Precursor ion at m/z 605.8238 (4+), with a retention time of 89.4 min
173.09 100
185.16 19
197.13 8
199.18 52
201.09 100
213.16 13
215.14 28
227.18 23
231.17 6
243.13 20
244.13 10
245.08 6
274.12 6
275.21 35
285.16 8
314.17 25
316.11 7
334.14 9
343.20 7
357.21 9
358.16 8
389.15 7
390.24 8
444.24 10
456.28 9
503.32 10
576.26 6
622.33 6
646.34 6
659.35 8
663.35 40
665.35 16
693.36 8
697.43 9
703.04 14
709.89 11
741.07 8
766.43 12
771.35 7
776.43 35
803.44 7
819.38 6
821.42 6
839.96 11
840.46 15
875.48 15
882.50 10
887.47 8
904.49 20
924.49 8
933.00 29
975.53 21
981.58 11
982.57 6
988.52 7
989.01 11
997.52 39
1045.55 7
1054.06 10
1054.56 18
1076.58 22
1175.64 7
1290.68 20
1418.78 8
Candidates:
#1 AELLEDAFLKN(deam)VTAQIC(cam)IDKK (prob. 99%)
Calculated mass: 2419.2669 Da
Error: -0.3 ppm
Backbone bonds with an ion: 18 of 20
Protein's organism: Homo sapiens
Annotated peaks: b2 (201.09), a2 (173.09), int LL-CO (199.18), y5 (663.35), y17 2+ (997.52), y6 (776.43), y2 (275.21), y16 2+ (933.00), int EL-CO (215.14), b3 (314.17), int LL (227.18), y9 (1076.58), y8 (975.53), y7 (904.49), int EL (243.13), y11 (1290.68), y18 2+ iso1 (1054.56), y17 3+ (665.35), y15 2+ (875.48), y14 2+ iso1 (840.46), y18 3+ (703.04), y13 2+ (766.43), y14 2+ (839.96), y12 2+ (709.89), y17-NH3 2+ (989.01), y18 2+ (1054.06), int KN(deam) (244.13), y4 (503.32), y7-NH3 2+ (444.24), int LKN(deam) (357.21), int DAF (334.14), int LKN(deam)V (456.28), y12 (1418.78), int LED (358.16), y3 (390.24), y7-NH3 (887.47), y16-NH3 2+ (924.49), y10 (1175.64), int EDA (316.11), y18-NH3 2+ (1045.55), int KN(deam)V (343.20), int C(cam)ID (389.15), int IC(cam) (274.12), y16 3+ (622.33), int ED (245.08)

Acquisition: The origin of the sample is Homo sapiens. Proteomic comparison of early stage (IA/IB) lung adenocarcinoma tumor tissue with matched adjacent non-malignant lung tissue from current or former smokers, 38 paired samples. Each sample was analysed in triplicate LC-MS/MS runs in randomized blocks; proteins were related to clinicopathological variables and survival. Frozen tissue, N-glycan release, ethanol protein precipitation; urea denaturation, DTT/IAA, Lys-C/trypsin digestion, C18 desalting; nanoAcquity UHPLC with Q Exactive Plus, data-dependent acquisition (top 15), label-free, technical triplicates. Conditions of this sample: material: lung tissue; clinical group: lung adenocarcinoma tumor; method: nanoLC-MS/MS, Q Exactive Plus, data-dependent, label-free. MS/MS fragmentation: HCD.